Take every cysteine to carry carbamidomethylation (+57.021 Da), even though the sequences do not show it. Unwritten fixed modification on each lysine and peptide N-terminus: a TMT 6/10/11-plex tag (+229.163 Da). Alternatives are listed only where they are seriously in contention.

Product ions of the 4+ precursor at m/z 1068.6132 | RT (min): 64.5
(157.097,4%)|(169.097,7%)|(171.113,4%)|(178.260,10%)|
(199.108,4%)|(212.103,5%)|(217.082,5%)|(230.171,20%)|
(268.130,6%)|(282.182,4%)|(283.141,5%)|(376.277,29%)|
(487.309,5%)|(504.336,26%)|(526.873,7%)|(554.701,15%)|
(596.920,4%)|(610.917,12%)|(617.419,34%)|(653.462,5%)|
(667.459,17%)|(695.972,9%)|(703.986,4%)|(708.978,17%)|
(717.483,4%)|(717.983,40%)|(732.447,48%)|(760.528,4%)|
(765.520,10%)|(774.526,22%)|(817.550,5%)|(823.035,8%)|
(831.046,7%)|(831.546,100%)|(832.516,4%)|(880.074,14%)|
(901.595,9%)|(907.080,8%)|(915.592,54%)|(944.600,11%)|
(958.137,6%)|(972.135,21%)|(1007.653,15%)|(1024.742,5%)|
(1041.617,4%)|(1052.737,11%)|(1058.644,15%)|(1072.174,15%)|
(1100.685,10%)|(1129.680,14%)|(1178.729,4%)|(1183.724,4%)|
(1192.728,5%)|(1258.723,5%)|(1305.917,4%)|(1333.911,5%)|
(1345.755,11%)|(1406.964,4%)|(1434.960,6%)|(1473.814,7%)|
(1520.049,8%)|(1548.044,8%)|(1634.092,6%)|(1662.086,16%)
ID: RKPVLPALTINPAIAEGPSPTSEGASEANLVDLQK (almost certain, 99%)
Monoisotopic mass: 4270.4145 Da
Precursor mass error: +2.1 ppm
Bond coverage: 23 of 34
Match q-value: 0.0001
Neutral mass: 4270.424 Da
Stretches of unproven order: R1-L5, P6-A7, P18-S19, P20-E23, G24-A25, L30-V31
Labelled peaks:
- y1, 376.277
- y2, 504.336
- y3, 617.419
- y4, 732.447
- y6, 944.600
- y7, 1058.644
- y8, 1129.680
- y9, 1258.723
- y10, 1345.755
- y12, 1473.814
- b5, 1052.737
- b5²⁺, 526.873
- b7²⁺, 610.917
- b8, 1333.911
- b8²⁺, 667.459
- b9, 1434.960
- b9²⁺, 717.983
- b10, 1548.044
- b10²⁺, 774.526
- b11, 1662.086
- b11²⁺, 831.546
- b11³⁺, 554.701
- b12²⁺, 880.074
- b13²⁺, 915.592
- b14²⁺, 972.135
- b15²⁺, 1007.653
- b16²⁺, 1072.174
- b17²⁺, 1100.685
- b19²⁺, 1192.728
- y2-NH3, 487.309
- y7-NH3, 1041.617
- b9-H2O²⁺, 708.978
- b10-H2O²⁺, 765.520
- b11-NH3²⁺, 823.035
- b13-NH3²⁺, 907.080
- b19-H2O²⁺, 1183.724
- a5, 1024.742
- a8, 1305.917
- a9, 1406.964
- a10, 1520.049
- a11, 1634.092
- internal PA, 169.097
- internal PT-CO, 171.113
- internal PT, 199.108
- internal NP, 212.103
- internal SE, 217.082
- internal LPA, 282.182
- internal NPA, 283.141
- tag ion, 230.171

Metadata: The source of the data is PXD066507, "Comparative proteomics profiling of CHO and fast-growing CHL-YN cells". The sample comes from Cricetulus griseus. Experimental condition: tmt channels: CHO-K1-IgG cells, CHL-YN-IgG cells, lung tissue (triplicates); fraction: 24. The proteins had been digested by trypsin. MS/MS on Orbitrap Fusion Lumos, fragmentation by HCD.